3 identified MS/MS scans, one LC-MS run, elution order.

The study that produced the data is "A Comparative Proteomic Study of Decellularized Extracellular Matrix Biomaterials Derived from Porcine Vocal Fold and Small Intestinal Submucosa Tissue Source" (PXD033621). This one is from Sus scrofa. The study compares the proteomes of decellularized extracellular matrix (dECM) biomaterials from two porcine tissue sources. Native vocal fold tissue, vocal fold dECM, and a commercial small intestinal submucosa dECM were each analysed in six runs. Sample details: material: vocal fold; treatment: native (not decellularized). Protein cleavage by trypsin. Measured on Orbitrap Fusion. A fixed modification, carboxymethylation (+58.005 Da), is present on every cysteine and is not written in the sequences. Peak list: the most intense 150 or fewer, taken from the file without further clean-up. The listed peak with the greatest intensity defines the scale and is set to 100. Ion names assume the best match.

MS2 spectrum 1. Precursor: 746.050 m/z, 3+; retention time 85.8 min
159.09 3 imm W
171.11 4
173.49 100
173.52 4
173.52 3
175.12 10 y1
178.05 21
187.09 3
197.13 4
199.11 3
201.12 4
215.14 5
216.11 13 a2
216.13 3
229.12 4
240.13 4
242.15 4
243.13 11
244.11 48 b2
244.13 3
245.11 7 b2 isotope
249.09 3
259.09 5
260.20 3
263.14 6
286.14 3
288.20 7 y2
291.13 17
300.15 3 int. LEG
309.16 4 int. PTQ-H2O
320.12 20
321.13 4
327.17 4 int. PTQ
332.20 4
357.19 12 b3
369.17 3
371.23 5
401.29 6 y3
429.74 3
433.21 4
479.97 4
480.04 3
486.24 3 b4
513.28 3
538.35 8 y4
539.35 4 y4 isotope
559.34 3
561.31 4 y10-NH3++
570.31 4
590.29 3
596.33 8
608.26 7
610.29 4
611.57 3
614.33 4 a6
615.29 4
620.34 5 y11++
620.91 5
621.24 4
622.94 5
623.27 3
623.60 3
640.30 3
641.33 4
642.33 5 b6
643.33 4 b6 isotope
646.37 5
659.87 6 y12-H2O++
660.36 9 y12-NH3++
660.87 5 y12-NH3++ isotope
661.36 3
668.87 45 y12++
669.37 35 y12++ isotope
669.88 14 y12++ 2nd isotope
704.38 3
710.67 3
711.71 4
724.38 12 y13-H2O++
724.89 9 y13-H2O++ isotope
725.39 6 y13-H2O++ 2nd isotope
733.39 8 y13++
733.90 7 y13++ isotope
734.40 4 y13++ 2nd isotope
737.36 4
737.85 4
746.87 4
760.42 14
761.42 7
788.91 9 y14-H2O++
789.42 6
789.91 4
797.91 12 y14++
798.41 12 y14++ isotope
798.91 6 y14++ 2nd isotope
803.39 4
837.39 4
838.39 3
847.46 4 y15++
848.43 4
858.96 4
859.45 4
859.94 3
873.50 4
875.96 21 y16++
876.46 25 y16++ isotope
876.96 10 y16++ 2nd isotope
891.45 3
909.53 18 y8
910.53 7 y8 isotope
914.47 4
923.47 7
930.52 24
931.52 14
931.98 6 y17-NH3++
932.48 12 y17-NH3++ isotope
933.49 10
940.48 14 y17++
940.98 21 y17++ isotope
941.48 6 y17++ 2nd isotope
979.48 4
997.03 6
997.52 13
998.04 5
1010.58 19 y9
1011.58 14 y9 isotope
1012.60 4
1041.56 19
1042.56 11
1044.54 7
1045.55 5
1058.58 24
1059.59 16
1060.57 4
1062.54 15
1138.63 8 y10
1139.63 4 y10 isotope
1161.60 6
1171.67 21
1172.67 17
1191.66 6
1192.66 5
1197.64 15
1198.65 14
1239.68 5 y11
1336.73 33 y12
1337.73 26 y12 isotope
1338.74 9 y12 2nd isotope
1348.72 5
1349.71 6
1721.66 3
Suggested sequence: GWLEGVEEPTQTGSNLHILR, probability 99%
Modified residues: none | Calculated monoisotopic mass: 2235.1284 Da

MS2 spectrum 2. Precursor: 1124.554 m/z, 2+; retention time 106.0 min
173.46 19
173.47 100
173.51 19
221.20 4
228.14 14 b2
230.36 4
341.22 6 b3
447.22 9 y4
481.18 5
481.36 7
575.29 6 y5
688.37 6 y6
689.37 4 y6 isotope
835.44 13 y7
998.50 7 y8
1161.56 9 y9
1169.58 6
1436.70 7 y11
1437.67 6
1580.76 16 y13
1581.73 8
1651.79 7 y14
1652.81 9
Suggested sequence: LNLQQAGSFQYYFLQGNEK, probability 99%
Modified residues: none | Calculated monoisotopic mass: 2247.0960 Da

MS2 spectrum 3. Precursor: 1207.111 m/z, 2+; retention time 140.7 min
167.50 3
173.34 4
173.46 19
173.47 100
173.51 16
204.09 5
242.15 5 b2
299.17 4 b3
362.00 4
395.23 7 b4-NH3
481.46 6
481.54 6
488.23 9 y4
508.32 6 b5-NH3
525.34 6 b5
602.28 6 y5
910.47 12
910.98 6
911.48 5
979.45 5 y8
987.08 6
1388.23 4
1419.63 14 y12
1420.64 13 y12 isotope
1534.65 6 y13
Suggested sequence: QLGIIQLLDPEDVFTENPDEK, probability 90%
Modified residues: none | Calculated monoisotopic mass: 2412.2060 Da